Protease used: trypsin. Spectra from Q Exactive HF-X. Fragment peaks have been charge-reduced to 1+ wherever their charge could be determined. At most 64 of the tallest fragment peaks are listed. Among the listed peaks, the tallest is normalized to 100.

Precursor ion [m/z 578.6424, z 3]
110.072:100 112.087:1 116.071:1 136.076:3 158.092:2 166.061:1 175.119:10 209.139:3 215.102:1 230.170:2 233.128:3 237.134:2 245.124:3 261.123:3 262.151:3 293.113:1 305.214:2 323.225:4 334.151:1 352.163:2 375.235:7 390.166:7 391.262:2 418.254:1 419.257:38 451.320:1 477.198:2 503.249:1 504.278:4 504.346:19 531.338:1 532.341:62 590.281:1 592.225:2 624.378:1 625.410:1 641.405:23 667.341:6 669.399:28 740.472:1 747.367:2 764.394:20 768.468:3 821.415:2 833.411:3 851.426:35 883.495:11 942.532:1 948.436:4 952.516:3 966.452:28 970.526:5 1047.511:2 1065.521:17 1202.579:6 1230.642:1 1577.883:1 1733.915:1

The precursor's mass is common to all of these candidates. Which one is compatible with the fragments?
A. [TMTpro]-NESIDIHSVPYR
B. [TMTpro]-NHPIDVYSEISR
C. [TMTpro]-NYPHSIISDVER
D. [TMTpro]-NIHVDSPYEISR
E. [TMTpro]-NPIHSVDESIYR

Pick D, [TMTpro]-NIHVDSPYEISR.

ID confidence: 99%
Peak identities: 110.07: H immonium, 112.09: R-NH3 immonium, 136.08: Y immonium, 158.09: y1-NH3, 175.12: y1, 209.14: int. HV-CO, 215.10: int. VD, 233.13: int. PY-CO, 237.13: int. HV, 245.12: y2-NH3, 261.12: int. PY, 262.15: y2, 293.11: int. YE, 305.21: whole tag, 352.16: int. HVD, 375.24: y3, 390.17: int. PYE, 391.26: a1, 419.26: b1, 477.20: int. SPYE, 503.25: int. PYEI, 504.28: y4, 504.35: a2, 532.34: b2, 590.28: int. PYEIS, 641.41: a3, 667.34: y5, 669.40: b3, 740.47: a4, 747.37: y6-NH3, 764.39: y6, 768.47: b4, 833.41: y7-H2O, 851.43: y7, 883.50: b5, 942.53: a6, 948.44: y8-H2O, 952.52: b6-H2O, 966.45: y8, 970.53: b6, 1047.51: y9-H2O, 1065.52: y9, 1202.58: y10, 1230.64: b8, 1733.92: precursor